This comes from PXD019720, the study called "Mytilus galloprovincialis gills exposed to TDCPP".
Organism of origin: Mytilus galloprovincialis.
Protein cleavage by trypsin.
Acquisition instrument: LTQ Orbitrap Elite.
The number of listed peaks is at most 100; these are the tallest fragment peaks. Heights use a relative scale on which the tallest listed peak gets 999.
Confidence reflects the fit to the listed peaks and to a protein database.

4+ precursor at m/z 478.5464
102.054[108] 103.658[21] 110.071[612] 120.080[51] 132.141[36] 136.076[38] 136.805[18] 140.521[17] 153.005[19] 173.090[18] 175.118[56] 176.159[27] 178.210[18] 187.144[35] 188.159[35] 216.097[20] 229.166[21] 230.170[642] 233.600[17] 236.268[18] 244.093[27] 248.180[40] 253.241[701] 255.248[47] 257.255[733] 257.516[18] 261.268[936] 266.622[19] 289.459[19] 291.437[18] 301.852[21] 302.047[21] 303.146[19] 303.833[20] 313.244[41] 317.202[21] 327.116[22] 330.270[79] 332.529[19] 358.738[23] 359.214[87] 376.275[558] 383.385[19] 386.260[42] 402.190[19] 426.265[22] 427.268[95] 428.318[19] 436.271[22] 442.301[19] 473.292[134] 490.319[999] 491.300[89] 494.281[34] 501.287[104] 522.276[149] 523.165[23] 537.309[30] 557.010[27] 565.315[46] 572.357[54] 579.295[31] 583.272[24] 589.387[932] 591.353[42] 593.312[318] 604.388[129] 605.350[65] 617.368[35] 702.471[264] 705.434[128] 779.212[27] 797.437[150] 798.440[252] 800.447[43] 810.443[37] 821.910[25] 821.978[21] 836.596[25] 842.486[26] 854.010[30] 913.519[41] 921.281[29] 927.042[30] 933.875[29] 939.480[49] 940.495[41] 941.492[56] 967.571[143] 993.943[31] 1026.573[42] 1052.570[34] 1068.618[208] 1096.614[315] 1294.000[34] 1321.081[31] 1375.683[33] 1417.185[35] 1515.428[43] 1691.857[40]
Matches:
  [TMT6plex]-EK[TMT6plex]HNELIVNK[TMT6plex] (99%)
Modified residues: a TMT 6/10/11-plex tag on the N-terminus, a TMT 6/10/11-plex tag on K2 and a TMT 6/10/11-plex tag on K10 | Molecular formula: C77[13C]12H150N19[15N]3O23 | Monoisotopic mass: 1910.1558 Da | Mass error: +0.4 ppm | Explained intensity: 47% | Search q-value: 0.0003 | Protein: Gasdermin pore forming domain-containing protein (MGAL_10B018591, A0A8B6CLD1) | Protein's organism: Mytilus galloprovincialis | Residues the ladder does not order: none
What each peak is: immonium E 102.054, immonium H 110.071, tag ion 230.170, b2 2+ 358.738, b1 359.214, y1 376.275, b3 2+ 427.268, y2-NH3 473.292, y2 490.319, y3-NH3 572.357, y3 589.387, b6 2+ 605.350, y4 702.471, b4 967.571, a5 1068.618, b5 1096.614